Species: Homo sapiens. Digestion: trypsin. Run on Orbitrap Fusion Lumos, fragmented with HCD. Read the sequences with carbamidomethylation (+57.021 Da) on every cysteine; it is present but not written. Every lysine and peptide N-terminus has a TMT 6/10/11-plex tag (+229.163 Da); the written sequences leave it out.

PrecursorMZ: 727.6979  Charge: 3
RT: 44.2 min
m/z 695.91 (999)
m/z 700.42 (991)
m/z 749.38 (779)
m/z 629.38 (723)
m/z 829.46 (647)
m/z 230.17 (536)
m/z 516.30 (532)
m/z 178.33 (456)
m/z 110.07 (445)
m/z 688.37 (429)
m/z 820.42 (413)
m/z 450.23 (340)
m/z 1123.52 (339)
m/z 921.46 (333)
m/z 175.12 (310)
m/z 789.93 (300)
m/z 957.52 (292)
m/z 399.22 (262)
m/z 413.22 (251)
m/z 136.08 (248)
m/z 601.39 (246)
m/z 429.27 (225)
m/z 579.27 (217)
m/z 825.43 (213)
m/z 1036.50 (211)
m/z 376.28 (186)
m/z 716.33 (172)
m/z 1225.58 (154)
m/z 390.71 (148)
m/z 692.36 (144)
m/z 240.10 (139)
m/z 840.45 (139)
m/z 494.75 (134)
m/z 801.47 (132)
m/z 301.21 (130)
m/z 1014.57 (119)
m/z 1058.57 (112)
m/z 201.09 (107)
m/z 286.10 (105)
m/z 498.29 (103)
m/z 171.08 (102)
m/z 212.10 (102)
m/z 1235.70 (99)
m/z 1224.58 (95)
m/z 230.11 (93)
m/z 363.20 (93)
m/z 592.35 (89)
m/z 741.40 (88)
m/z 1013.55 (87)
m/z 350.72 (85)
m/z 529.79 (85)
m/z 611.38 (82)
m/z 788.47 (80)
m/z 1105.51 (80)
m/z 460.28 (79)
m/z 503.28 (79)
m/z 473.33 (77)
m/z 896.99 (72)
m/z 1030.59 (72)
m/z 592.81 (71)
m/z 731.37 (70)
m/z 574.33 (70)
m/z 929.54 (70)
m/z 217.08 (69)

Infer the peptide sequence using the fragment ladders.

At charge 3+, a precursor m/z of 727.6979 gives a neutral mass of 2180.072 Da.

y fragments, read from the C-terminus, starting with one water and one proton (19.018):
y1 175.12: +156.10 = R
y3 363.20: +188.08 = possibly G + M, or S + T (order not shown)
y4 450.23: +87.03 = S
y5 579.27: +129.04 = E
y6 692.36: +113.09 = L/I
y7 749.38: +57.02 = G
y8 820.42: +71.04 = A
y9 921.46: +101.04 = T
y10 1036.50: +115.04 = D
y11 1123.52: +87.02 = S
y12 1224.58: +101.06 = T
Interval from the last y ion to the full peptide (MH+): 956.50 = a stretch of undetermined residues

Stepping through the b ions from the N-terminus, beginning from a proton (1.007):
b1 301.21: +300.20 = A with the terminal +229.16
b2 429.27: +128.06 = Q
b3 516.30: +87.03 = S
b4 629.38: +113.08 = L/I
b5 700.42: +71.04 = A
b6 829.46: +129.04 = E
b7 957.52: +128.06 = Q
b8 1058.57: +101.05 = T

The steps fix AQSLAEQTSDTAGLES<gap 188.08>R, where a mass stands for residues that they leave open. Each L may be isoleucine.

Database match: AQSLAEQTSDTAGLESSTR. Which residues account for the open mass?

ST accounts for the 188.08 gap (calc. 188.080).
The whole peptide comes to 2180.076 Da, against 2180.072 measured.

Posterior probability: 0.99
Fragment ions: 175.12 is y1 | 363.20 is y3 | 450.23 is y4 | 579.27 is y5 | 692.36 is y6 | 749.38 is y7 | 820.42 is y8 | 921.46 is y9 | 1036.50 is y10 | 1123.52 is y11 | 1224.58 is y12 | 301.21 is b1 | 429.27 is b2 | 516.30 is b3 | 629.38 is b4 | 700.42 is b5 | 829.46 is b6 | 957.52 is b7 | 1058.57 is b8 | 731.37 is y7-H2O | 1105.51 is y11-H2O | 498.29 is b3-H2O | 611.38 is b4-H2O | 601.39 is a4 | 801.47 is a6 | 201.09 is AE internal | 212.10 is QT-H2O internal | 217.08 is DT internal | 230.11 is QT internal | 230.17 is tag ion